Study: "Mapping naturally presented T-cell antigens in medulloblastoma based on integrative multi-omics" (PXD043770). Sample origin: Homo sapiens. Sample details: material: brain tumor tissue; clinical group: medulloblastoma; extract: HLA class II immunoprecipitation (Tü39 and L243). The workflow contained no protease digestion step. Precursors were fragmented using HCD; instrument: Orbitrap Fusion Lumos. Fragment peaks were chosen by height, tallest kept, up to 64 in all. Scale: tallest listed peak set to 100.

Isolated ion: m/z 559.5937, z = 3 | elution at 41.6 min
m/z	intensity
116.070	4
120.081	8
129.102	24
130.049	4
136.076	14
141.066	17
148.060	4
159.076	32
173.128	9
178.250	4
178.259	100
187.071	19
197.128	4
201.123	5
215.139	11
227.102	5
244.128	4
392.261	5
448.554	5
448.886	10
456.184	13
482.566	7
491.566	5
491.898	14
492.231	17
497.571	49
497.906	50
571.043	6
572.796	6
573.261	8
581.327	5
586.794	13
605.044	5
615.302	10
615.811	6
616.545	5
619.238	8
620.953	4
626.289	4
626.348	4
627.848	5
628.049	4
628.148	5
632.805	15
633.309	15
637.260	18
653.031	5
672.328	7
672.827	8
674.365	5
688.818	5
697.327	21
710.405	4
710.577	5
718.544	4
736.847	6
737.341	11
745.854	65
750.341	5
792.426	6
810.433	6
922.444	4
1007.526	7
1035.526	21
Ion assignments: 148.06 y1 +E, 456.18 y4 +HGN, 626.29 y6 +GI, 697.33 y7 +A, 632.81 y11²⁺, 745.85 y13²⁺ +PE, 497.57 y13³⁺, 187.07 b2 +GE, 130.05 y1-H2O, 688.82 y12-NH3²⁺, 736.85 y13-H2O²⁺, 737.34 y13-NH3²⁺, 159.08 a2, 120.08 F immonium, 136.08 Y immonium, 497.91 y13³⁺ 13C, 633.31 y11²⁺ 13C
First choice: GEPEFRYTAGIHGNE [0.90]
Mods: none
Molecular formula: C73H105N21O25
Monoisotopic mass: 1675.7590 Da
Precursor error: +0.1 ppm
Intensity explained: 43%
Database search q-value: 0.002
Protein match: Adipocyte enhancer-binding protein 1 (AEBP1, Q8IUX7)
Protein positions: 614-628
Observed mass: 1675.759 Da
Order not shown by the fragments: G1-E2, P3-E4, F5-T8, G10-I11, H12-N14